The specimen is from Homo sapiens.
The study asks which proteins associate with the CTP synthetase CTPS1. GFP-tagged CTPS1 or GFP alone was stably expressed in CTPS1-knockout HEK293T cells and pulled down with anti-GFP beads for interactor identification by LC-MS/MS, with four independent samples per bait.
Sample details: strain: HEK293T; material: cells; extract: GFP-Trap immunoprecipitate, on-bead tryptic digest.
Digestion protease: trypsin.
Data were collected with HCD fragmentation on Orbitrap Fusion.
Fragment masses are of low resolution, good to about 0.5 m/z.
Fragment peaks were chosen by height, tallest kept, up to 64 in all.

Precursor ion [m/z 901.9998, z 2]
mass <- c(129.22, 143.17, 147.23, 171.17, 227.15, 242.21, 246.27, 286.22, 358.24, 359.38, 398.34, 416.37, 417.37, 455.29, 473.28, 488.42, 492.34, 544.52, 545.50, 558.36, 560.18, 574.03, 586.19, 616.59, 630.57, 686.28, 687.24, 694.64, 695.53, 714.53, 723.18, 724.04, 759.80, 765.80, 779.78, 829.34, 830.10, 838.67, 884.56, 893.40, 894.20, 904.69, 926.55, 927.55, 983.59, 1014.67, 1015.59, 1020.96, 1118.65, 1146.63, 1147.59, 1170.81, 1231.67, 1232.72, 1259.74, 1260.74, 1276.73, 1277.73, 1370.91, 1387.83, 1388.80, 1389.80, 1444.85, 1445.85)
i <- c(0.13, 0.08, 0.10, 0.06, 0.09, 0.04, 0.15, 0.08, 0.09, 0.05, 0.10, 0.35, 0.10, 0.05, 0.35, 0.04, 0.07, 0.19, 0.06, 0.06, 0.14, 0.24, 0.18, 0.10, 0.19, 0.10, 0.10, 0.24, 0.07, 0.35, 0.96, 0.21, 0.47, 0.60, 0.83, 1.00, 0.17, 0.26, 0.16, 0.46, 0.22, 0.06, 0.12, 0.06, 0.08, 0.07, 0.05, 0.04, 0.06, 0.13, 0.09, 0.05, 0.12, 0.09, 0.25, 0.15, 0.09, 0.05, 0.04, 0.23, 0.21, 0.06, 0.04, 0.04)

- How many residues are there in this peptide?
  Length: 16 residues.

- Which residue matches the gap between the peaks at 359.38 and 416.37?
  The observed gap, 56.99, agrees with the residue mass of glycine (G), 57.02.

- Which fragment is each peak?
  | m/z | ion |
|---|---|
| 147.23 | y1 |
| 246.27 | y2 |
| 359.38 | y3 |
| 416.37 | y4 |
| 544.52 | y5 |
| 1014.67 | y9 |
| 1170.81 | y10 |
| 586.19 | y10++ |
| 1370.91 | y12 |
| 686.28 | y12++ |
| 759.80 | y13++ |
| 171.17 | b2 |
| 286.22 | b3 |
| 926.55 | b8 |
| 983.59 | b9 |
| 492.34 | b9++ |
| 1146.63 | b10 |
| 574.03 | b10++ |
| 1259.74 | b11 |
| 630.57 | b11++ |
| 1387.83 | b12 |
| 694.64 | b12++ |
| 1444.85 | b13 |
| 723.18 | b13++ |
| 779.78 | b14++ |
| 829.34 | b15++ |
| 129.22 | y1-H2O |
| 398.34 | y4-H2O |
| 143.17 | a2 |
| 1118.65 | a10 |
| 893.40 | parent-H2O++ |
| 417.37 | y4 iso1 |
| 545.50 | y5 iso1 |
| 927.55 | b8 iso1 |
| 1015.59 | y9 iso1 |
| 1147.59 | b10 iso1 |
| 1260.74 | b11 iso1 |
| 1388.80 | b12 iso1 |
| 1445.85 | b13 iso1 |

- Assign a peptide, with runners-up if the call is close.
  AVDFAERHGYIKGIVK
Probability: 99%

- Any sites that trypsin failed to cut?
  Total missed: 2 (after R7 and K12).